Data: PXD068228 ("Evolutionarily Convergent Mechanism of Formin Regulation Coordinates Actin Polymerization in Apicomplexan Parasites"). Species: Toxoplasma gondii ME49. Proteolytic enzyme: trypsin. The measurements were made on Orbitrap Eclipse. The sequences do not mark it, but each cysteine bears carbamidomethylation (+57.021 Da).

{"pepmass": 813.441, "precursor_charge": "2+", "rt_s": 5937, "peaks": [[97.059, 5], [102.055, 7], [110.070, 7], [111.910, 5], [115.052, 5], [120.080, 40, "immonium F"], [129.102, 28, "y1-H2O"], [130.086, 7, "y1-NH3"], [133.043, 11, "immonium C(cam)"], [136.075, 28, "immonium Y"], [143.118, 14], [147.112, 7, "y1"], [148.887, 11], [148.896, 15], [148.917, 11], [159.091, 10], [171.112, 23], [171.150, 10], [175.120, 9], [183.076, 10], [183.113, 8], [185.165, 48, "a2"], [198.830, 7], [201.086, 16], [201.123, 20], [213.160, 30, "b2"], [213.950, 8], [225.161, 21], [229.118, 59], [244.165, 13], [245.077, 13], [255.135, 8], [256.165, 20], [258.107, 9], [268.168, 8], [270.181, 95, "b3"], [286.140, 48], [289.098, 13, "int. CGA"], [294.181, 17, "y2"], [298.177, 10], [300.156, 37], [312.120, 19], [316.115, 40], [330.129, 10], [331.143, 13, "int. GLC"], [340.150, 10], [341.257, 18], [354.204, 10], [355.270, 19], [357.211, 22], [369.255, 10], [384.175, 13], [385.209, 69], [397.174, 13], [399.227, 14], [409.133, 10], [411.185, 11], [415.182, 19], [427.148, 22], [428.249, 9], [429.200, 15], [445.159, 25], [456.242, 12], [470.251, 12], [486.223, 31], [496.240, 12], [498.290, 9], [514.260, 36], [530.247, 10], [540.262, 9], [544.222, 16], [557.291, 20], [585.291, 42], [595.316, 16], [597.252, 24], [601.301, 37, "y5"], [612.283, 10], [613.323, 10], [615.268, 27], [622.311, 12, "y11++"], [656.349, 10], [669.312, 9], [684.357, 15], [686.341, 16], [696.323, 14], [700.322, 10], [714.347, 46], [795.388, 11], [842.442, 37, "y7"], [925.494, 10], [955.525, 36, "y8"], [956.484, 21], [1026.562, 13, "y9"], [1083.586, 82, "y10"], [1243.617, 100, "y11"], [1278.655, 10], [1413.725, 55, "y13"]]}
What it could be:
* LVGLCGALQISGYFK (99%)
Chemical formula: C75H120N18O20S
Calculated mass: 1624.8647 Da
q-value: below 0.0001
Order not fixed by the main ion series: L1-V2, Q9-I10, S11-Y13